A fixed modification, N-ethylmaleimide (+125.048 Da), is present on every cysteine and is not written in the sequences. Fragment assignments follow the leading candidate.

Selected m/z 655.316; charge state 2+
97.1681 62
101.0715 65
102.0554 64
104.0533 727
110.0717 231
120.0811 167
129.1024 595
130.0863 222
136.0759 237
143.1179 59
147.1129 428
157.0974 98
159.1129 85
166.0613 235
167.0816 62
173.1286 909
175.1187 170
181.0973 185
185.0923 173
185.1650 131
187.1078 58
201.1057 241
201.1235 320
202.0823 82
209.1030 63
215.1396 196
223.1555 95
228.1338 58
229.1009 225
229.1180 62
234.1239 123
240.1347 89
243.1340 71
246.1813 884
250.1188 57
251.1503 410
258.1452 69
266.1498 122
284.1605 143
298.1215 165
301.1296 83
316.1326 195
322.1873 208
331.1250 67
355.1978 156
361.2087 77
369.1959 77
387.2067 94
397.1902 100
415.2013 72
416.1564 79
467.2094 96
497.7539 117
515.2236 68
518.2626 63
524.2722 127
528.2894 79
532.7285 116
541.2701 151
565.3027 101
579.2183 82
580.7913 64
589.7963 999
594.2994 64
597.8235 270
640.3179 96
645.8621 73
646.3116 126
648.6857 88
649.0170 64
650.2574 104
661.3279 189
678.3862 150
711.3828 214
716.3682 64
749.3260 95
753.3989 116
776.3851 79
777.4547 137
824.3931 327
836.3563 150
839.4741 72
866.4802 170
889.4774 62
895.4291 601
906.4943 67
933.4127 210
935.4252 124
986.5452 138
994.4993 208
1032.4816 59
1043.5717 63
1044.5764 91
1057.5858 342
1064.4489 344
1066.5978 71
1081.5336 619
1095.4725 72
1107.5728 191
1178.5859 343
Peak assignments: 589.7963 is y10^2, 246.1813 is y2, 104.0533 is immonium M, 1081.5336 is y9, 895.4291 is y7, 129.1024 is y1-H2O, 147.1129 is y1, 1064.4489 is b9, 1178.5859 is y10, 824.3931 is y6, 201.1057 is a2, 136.0759 is immonium Y, 110.0717 is immonium H, 229.1009 is b2, 130.0863 is y1-NH3, 994.4993 is y8, 316.1326 is b3, 661.3279 is y5, 185.0923 is internal PS, 298.1215 is b3-H2O, 355.1978 is internal PSVA, 541.2701 is y9^2, 284.1605 is internal PSV, 524.2722 is y4, 646.3116 is parent-H2O^2, 266.1498 is internal PSV-H2O, 497.7539 is y8^2, 532.7285 is b9^2, 397.1902 is b4-H2O, 157.0974 is internal PS-CO, 387.2067 is a4, 240.1347 is internal SVA-H2O, 159.1129 is internal SV-CO, 301.1296 is internal YH, 579.2183 is internal YHYD, 416.1564 is internal HYD, 361.2087 is y3, 415.2013 is b4, 258.1452 is internal SVA, 515.2236 is internal HYDV, 580.7913 is y10-H2O^2, 518.2626 is internal PSVAY, 167.0816 is internal PS-H2O, 187.1078 is internal SV
Best match: MPSVAYHYDVK [99%]
Theoretical neutral mass: 1308.6173 Da
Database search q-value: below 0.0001
Residues the ladder does not order: none
Probably co-isolated: TVSNEVIAM[Oxidation]TVK/2 at m/z 654.35, with 201.1235 is b2, 565.3027 is y5, 678.3862 is y6, 777.4547 is y7, 906.4943 is y8, 1107.5728 is y10

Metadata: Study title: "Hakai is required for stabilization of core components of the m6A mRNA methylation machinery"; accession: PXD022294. The sample material stems from Drosophila melanogaster. Sample conditions: strain: S2R+; material: cells; genotype: control knockdown (lacZ dsRNA). The digest was prepared with trypsin. MS/MS on Q Exactive Plus, fragmentation by HCD.